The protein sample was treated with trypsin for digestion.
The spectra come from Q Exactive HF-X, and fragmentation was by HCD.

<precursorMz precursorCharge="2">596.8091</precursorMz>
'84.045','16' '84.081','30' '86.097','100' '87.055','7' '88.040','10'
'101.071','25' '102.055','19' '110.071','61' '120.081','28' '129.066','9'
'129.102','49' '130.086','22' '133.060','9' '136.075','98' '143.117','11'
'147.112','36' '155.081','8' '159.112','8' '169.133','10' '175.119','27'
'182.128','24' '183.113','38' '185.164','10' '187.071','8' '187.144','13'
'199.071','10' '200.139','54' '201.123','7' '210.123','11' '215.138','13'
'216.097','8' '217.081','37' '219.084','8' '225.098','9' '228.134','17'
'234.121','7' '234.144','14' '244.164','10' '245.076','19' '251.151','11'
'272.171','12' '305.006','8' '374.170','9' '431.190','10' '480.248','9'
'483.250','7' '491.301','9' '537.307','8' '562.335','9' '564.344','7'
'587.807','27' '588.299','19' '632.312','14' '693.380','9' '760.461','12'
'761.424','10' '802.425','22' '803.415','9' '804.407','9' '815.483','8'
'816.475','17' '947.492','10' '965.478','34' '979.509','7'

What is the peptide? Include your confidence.
QVYGLNFHSK
Reliability: probable, 95%

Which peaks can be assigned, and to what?
84.045 Imm-Q-NH3, 84.081 Imm-K-NH3, 86.097 Imm-L/I, 87.055 Imm-N, 101.071 a1, 110.071 Imm-H, 120.081 Imm-F, 129.102 y1-H2O, 130.086 y1-NH3, 136.075 Imm-Y, 147.112 y1, 200.139 a2, 210.123 b2-H2O, 225.098 internal-HS, 228.134 b2, 234.144 y2, 374.170 b3-NH3, 431.190 b4-NH3, 480.248 b8++, 483.250 y8++, 587.807 parent-H2O++, 588.299 parent-NH3++, 632.312 y5, 802.425 y7, 804.407 b7-H2O, 965.478 y8

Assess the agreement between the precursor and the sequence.
The mass error is 0.0 ppm, as the calculated m/z is 596.8091.

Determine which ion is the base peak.
m/z 86.097, ion Imm-L/I, the immonium ion of leucine or isoleucine.

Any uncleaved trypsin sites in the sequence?
Zero.

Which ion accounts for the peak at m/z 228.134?
m/z 228.134 is b2: the first 2 residues (QV), charge 1+.